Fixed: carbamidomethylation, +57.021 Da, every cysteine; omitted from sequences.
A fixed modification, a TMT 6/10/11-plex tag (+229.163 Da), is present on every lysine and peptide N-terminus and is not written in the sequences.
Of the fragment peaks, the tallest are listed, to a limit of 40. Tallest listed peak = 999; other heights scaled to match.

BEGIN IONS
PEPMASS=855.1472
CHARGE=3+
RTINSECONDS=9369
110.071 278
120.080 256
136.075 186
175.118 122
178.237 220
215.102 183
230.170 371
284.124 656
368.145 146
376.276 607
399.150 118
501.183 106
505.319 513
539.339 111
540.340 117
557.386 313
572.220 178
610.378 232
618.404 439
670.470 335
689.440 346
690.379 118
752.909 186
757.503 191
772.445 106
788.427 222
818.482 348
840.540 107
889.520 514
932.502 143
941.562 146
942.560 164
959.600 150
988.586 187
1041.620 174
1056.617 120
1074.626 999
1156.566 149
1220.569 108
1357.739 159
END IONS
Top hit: TILLSTTDPADFAVAEALEK
Est. probability: 0.99
Other contenders: none
Molecular formula: C110[13C]8H193N23[15N]2O37
Theoretical neutral mass: 2562.4198 Da
Residues the ladder does not order: T1-L3, P9-D11, F12-A13
Ion assignments: b8 1074.626; internal-DPA 284.124; y1 376.276; y6 889.520; y2 505.319; y3 618.404; intact tag 230.170; y5 818.482; y4 689.440; b4 670.470; b3 557.386; Imm-F 120.080; b5 757.503; y7 988.586; y8-H2O 1041.620; b11 1357.739; b7 959.600; b8-H2O 1056.617; internal-DPAD 399.150; b6-H2O 840.540

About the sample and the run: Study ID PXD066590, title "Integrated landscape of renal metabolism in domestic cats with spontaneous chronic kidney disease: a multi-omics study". The sample derives from Felis catus. Sample details: material: kidney cortex. The proteins underwent trypsin digestion. The spectra were recorded on Orbitrap Fusion Lumos.